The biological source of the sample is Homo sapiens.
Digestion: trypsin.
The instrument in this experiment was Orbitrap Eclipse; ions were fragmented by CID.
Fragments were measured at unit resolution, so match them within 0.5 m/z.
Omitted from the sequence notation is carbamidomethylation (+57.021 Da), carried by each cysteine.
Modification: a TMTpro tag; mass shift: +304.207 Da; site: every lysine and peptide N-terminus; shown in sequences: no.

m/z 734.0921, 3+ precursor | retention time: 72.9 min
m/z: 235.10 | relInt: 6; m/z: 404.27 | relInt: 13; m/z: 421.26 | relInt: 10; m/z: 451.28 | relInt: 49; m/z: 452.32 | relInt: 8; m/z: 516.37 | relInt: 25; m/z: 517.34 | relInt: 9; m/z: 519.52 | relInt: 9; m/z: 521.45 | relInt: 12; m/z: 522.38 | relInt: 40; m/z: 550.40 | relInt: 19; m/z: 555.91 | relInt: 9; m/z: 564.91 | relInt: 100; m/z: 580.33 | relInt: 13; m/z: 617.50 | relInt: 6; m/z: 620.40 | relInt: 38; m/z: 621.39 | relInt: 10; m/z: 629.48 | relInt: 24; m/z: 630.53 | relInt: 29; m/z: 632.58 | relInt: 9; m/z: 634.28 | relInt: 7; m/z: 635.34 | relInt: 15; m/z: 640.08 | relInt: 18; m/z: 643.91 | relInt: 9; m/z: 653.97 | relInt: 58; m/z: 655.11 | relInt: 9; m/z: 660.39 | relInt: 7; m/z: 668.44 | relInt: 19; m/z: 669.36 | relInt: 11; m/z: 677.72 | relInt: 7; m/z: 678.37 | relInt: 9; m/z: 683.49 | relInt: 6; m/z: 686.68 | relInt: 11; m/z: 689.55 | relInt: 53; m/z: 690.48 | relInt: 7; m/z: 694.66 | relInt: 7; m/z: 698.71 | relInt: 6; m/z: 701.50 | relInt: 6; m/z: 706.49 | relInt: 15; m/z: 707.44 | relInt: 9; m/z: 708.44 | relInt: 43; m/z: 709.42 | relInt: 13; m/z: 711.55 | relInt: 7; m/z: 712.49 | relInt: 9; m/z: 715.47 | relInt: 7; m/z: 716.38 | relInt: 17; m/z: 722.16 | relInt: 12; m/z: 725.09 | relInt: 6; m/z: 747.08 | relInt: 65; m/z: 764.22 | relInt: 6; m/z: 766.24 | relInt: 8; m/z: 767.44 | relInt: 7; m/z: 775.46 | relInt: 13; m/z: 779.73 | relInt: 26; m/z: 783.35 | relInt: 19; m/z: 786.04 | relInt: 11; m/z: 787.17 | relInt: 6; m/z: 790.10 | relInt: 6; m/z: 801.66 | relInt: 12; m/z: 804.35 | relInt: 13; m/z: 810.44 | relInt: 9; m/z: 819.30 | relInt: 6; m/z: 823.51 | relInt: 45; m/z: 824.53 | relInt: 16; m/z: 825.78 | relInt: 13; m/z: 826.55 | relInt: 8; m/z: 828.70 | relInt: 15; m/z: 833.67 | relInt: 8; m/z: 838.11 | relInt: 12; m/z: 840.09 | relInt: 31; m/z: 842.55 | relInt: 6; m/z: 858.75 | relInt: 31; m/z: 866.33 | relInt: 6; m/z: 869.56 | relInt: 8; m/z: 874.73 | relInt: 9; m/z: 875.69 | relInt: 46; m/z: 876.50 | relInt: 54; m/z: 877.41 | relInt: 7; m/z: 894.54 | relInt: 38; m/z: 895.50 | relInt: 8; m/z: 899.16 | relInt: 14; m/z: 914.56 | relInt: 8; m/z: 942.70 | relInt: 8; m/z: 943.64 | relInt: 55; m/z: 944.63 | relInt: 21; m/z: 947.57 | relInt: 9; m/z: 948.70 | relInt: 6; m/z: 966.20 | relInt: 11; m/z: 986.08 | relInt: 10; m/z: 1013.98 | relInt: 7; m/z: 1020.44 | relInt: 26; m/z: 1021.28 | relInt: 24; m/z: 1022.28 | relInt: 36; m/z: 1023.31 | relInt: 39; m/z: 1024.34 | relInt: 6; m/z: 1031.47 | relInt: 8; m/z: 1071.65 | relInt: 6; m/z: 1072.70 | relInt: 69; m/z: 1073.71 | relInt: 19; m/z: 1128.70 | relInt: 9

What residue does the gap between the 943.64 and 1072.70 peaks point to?
Gap 129.06: glutamate (E), residue mass 129.04.

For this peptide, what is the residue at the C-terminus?
Lysine, i.e. K.

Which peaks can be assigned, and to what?
451.28 y1 | 522.38 y2 | 708.44 y3 | 823.51 y4 | 894.54 y5 | 1031.47 y6 | 516.37 y6++ | 1128.70 y7 | 564.91 y7++ | 629.48 y8++ | 786.04 y11++ | 842.55 y12++ | 899.16 y13++ | 404.27 b1 | 630.53 b3 | 828.70 b5 | 943.64 b6 | 1072.70 b7 | 653.97 b9++ | 689.55 b10++ | 747.08 b11++ | 840.09 b12++ | 875.69 b13++ | 711.55 b4-H2O | 452.32 y1 M+1 | 709.42 y3 M+1 | 824.53 y4 M+1 | 895.50 y5 M+1 | 944.63 b6 M+1 | 1073.71 b7 M+1

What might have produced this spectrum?
VLLVVDEPHADWAK, confident

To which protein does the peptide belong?
Synapsin-2 (SYN2, Q92777), residues 115 to 128.

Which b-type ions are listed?
b1, b3, b5, b6, b7, b9, b10, b11, b12 and b13.

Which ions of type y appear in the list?
y1, y2, y3, y4, y5, y6, y7, y8, y11, y12 and y13.

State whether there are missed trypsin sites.
Missed cleavages: none.